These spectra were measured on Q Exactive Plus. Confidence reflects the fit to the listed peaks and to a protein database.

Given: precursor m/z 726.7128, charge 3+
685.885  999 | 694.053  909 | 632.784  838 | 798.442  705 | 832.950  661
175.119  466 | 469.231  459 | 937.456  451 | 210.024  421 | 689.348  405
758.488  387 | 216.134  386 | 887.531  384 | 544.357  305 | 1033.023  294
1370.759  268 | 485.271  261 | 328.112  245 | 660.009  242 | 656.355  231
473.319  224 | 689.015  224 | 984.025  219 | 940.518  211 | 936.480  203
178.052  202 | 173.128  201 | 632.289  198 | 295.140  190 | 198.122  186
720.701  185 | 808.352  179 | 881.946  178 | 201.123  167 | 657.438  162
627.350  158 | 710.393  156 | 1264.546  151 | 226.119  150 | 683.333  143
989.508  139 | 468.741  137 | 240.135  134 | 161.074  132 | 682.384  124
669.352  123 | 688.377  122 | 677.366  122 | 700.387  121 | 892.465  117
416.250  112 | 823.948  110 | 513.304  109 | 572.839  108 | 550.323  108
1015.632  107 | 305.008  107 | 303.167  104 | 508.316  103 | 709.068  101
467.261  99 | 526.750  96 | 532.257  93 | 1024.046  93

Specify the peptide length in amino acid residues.
19 residues.

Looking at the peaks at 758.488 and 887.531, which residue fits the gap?
Taking the difference yields 129.043, in agreement with glutamate (E), residue mass 129.043.

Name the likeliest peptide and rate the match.
ISSKS(ph)PQPEEKETLAGLKR (0.99)

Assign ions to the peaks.
173.128	a2+
175.119	y1+
198.122	internal PQ-CO
201.123	b2+
216.134	internal SK
226.119	internal PQ
303.167	internal SSK
416.250	b4+
468.741	b9-H3PO4++
473.319	y4+
485.271	b5-H3PO4+
508.316	y9++
544.357	y5+
572.839	y10++
657.438	y6+
660.009	y17+++
677.366	y12-NH3++
685.885	y12++
689.015	y18+++
689.348	y18+++ iso1
694.053	parent-H3PO4+++
720.701	parent-H2O+++
758.488	y7+
798.442	y14++
808.352	b7+
887.531	y8+
936.480	b9-H3PO4+
940.518	y17-H3PO4++
984.025	y18-H3PO4++
989.508	y17++
1015.632	y9+
1033.023	y18++
1370.759	y12+